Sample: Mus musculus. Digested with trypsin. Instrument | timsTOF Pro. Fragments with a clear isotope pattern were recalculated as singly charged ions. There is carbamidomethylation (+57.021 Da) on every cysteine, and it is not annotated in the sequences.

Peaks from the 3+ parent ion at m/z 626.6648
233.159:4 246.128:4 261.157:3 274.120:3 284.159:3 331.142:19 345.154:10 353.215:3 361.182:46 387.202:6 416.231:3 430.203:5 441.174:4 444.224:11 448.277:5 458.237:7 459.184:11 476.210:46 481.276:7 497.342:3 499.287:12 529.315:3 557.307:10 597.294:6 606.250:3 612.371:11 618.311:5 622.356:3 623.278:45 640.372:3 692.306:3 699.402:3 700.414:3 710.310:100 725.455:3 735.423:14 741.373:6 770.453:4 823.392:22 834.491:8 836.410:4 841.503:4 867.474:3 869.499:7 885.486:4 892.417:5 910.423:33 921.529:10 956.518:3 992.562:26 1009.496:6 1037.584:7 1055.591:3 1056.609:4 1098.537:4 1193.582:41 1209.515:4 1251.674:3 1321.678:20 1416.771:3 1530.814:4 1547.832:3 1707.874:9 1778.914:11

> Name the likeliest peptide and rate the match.
VACLIKPSVSISFN[Deamidated]GER, probability 0.99

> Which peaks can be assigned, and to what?
710.310 [y6]; 361.182 [y3]; 476.210 [y4]; 623.278 [y5]; 1193.582 [y11]; 910.423 [y8]; 823.392 [y7]; 1321.678 [y12]; 331.142 [b3]; 444.224 [b4]; 459.184 [y4-NH3]; 1778.914 [y16]; 557.307 [b5]; 1707.874 [y15]; 869.499 [b8]; 1037.584 [b10-H2O]; 597.294 [y11²⁺]; 1009.496 [y9]; 892.417 [y8-H2O]; 1530.814 [y14-NH3]; 246.128 [int CL-CO]; 416.231 [a4]; 274.120 [int CL]; 692.306 [y6-H2O]; 284.159 [int PSV]; 1055.591 [b10]; 1416.771 [y13-H2O]; 529.315 [a5]; 606.250 [y5-NH3]; 1547.832 [y14]

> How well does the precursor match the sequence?
By calculation the m/z is 626.6645, which means an error of +0.5 ppm.

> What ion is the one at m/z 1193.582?
m/z 1193.582 corresponds to y11, i.e. the last 11 residues (PSVSISFNGER), charge 1+.